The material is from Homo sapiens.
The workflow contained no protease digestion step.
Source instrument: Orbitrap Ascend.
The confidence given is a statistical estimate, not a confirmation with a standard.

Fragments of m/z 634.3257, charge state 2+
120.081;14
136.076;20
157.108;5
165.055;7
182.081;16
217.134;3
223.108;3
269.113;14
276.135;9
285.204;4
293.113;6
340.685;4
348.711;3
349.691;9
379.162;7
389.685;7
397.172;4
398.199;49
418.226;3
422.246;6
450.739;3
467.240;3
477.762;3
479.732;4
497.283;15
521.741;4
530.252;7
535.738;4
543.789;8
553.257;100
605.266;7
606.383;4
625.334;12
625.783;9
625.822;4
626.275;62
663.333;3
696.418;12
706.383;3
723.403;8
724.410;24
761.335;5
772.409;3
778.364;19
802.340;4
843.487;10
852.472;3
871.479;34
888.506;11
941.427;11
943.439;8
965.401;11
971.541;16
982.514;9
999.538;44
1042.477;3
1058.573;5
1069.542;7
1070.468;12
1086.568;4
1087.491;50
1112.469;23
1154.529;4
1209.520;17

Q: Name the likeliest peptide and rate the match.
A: RKPDQVFQSY, probability 99%

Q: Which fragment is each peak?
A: immonium F (120.081), immonium Y (136.076), y1 (182.081), y2 (269.113), b2 (285.204), y3-18 (379.162), y3 (397.172), b4 (497.283), b9^2+ (543.789), a6 (696.418), b6 (724.410), a7 (843.487), b7 (871.479), a8 (971.541), b8-17 (982.514), b8 (999.538), a9 (1058.573), b9-17 (1069.542), b9 (1086.568)
Looks chimeric with: RFYGRDYEY, 2+, precursor 634.79. Ions: b3 (467.240), y6 (802.340), y7 (965.401), b8 (1087.491), y8 (1112.469)